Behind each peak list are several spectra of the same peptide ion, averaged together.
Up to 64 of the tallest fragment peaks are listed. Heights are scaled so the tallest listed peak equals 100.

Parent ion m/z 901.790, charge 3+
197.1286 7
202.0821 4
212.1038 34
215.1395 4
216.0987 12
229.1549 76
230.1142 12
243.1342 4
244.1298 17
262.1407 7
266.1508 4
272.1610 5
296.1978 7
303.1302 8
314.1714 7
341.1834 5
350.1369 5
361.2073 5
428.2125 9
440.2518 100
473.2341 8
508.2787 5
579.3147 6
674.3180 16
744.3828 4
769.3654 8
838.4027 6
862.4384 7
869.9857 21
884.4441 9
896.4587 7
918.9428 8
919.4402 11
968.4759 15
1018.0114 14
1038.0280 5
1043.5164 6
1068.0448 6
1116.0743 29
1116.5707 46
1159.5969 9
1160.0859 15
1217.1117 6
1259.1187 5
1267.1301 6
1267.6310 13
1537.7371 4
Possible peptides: {"AVTNSPVVVALDYHNRDAAMAFVDK": 0.99}
Intensity explained: 39%; Backbone bonds with an ion: 12 of 24; Stretches of unproven order: A1-V2, P6-V7, A10-D12, Y13-M20, D24-K25
Labelled peaks: y2 +DK (262.1407) | y3 +V (361.2073) | y4 +F (508.2787) | y5 +A (579.3147) | y13 (1537.7371) | y13++ (769.3654) | y16++ +ALD (918.9428) | y17++ +V (968.4759) | y18++ +V (1018.0114) | y20++ +PV (1116.0743) | y21++ +S (1159.5969) | y23++ +TN (1267.1301) | b3 +AVT (272.1610) | b5 +NS (473.2341) | y2-H2O (244.1298) | int(PVV) (296.1978) | int(TNS) (303.1302) | y16++ isotope (919.4402) | y20++ isotope (1116.5707) | y21++ isotope (1160.0859) | y23++ isotope (1267.6310)

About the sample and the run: The analysed material came from Escherichia coli. Fragmentation: HCD.